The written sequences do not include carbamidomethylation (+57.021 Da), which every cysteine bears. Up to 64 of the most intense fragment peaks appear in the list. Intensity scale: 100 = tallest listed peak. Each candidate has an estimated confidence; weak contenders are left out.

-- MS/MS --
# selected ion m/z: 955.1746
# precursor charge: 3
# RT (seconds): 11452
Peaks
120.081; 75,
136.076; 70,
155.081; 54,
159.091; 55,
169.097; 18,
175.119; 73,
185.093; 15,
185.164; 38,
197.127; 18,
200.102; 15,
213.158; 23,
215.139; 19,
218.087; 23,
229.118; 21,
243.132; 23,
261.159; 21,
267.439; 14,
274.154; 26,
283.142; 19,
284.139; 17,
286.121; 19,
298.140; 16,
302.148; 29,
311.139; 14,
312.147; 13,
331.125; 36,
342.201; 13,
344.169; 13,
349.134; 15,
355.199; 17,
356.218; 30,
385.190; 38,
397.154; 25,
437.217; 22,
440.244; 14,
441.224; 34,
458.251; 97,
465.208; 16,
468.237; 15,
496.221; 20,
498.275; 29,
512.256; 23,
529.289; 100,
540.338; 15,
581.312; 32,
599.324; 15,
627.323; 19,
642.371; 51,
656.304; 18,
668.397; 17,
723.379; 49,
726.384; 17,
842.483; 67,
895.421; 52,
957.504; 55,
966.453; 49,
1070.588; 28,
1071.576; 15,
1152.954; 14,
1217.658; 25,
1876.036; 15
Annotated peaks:
175.119 → y1
458.251 → y3
529.289 → y4
642.371 → y5
842.483 → y7
957.504 → y8
1070.588 → y9
1217.658 → y10
213.158 → b2
342.201 → b3
627.323 → b6
726.384 → b7
344.169 → y2-NH3
441.224 → y3-NH3
512.256 → y4-NH3
185.164 → a2
599.324 → a6
155.081 → internal-PG
169.097 → internal-AP
197.127 → internal-LT-H2O
215.139 → internal-LT
229.118 → internal-VE
243.132 → internal-IE
261.159 → internal-FI
283.142 → internal-FY-CO
284.139 → internal-PW
286.121 → internal-PGM
302.148 → internal-PGF
311.139 → internal-FY
385.190 → internal-PGMV
465.208 → internal-PGFY
498.275 → internal-PGMVL
120.081 → Imm-F
136.076 → Imm-Y
159.091 → Imm-W
Peptide call: IVEPGMVLTIEPGFYFIDSLLAPWR
Est. probability: 0.99
Chemical formula: C138H207N29O35S; Monoisotopic mass: 2862.5030 Da; Mass error: -0.4 ppm; Share of listed intensity explained: 68%; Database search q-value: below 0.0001; Protein match: Xaa-Pro dipeptidase (pepQ, B4EWE3); Location: 375-399; Species: Proteus mirabilis; Measured neutral mass: 2862.502 Da

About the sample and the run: Species listed for the study: Candida albicans and Proteus mirabilis HI4320. Sample details: strain: HI4320; medium: KBM cell culture medium; treatment: none (unconditioned medium); time: 5 h. The proteins were cleaved with trypsin. The peptides were measured on Q Exactive HF.